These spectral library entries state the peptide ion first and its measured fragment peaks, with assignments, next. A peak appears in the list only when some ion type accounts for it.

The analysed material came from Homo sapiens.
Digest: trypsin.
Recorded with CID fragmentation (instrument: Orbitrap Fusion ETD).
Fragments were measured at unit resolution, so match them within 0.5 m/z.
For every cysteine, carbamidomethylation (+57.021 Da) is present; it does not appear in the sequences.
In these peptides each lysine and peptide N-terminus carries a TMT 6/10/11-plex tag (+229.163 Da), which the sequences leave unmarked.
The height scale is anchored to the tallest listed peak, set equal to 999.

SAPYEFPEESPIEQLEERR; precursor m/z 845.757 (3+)
388.39	138	b2
628.91	534	y10^2
777.40	848	b5
806.36	428	y13^2
880.10	624	y14^2
924.46	662	b6
925.39	476	b6 13C
1025.91	201	y16^2
1074.40	999	y17^2
1110.25	621	y18^2
1150.45	404	b8
1169.45	203	y9
1180.93	649	b18^2
1279.45	263	b9
Estimated confidence: 0.99